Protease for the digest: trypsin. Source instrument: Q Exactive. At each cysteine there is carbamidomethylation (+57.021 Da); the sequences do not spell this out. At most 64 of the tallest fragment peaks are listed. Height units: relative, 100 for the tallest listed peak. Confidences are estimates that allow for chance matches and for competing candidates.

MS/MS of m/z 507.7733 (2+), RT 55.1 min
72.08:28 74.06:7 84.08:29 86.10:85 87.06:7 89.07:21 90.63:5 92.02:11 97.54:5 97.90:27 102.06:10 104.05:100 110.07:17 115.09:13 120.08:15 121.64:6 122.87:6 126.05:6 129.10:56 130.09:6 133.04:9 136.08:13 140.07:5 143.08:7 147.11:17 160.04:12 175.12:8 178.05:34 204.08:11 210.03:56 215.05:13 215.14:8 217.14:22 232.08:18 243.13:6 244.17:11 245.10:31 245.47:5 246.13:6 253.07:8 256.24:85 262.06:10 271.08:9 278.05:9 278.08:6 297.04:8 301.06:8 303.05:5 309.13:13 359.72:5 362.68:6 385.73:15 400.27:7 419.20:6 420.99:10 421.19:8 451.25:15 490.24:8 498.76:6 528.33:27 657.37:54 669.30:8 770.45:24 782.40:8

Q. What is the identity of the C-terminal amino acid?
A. K = lysine.

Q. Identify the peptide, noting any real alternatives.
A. [Acetyl]-AMIEQRPK, very high

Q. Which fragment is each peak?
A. 84.08 [K-NH3 immonium]; 86.10 [L/I immonium]; 102.06 [E immonium]; 104.05 [M immonium]; 129.10 [y(1)-H2O+]; 130.09 [y(1)-NH3+]; 147.11 [y(1)+]; 244.17 [y(2)+]; 245.10 [b(2)+]; 385.73 [y(6)++]; 400.27 [y(3)+]; 451.25 [y(7)++]; 528.33 [y(4)+]; 657.37 [y(5)+]; 770.45 [y(6)+]

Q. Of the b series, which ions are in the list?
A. b2.

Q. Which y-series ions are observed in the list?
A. y1, y2, y3, y4, y5, y6 and y7.